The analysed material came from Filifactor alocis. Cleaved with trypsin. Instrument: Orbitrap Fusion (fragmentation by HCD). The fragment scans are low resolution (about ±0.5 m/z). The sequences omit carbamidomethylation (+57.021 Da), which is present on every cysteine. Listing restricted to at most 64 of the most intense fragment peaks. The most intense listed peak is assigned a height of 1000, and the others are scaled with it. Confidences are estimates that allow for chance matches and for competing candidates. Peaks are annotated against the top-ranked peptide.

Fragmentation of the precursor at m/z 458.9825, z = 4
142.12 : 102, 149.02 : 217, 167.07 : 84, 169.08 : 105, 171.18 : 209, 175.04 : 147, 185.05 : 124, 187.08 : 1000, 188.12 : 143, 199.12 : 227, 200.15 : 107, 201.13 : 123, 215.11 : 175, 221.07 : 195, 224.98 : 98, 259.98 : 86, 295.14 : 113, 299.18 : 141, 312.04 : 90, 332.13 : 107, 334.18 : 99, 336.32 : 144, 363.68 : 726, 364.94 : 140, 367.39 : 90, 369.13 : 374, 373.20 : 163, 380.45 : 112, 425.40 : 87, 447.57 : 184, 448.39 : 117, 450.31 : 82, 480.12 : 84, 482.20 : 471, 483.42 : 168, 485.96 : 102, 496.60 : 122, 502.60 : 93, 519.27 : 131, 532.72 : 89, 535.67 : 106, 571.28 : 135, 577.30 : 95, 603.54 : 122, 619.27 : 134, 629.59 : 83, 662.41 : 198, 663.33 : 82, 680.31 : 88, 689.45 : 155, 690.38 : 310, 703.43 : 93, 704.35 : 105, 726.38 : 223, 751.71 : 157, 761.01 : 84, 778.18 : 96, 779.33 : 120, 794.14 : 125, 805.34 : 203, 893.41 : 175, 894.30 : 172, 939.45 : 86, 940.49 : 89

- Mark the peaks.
  175.04 (y1 +R) | 312.04 (y2 +H) | 369.13 (y3 +G) | 185.05 (y3++) | 482.20 (y4 +L) | 726.38 (y6 +PM[Oxidation]) | 363.68 (y6++) | 939.45 (y8 +VN) | 703.43 (y12++) | 215.11 (b2 +DV) | 447.57 (b8++) | 295.14 (y2-NH3) | 187.08 (a2)

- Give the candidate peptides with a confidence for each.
  DVVNSLHEVNPM[Oxidation]LGHR
How sure: almost certain, 99%
Runners-up: n/a

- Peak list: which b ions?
  b2 and b8.

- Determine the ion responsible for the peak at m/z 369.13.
  m/z 369.13 is y3: the last 3 residues (GHR), charge 1+.

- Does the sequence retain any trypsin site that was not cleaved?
  None.

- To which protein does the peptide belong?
  Pyruvate, phosphate dikinase (ppdK, D6GPQ7), residues 649 to 664.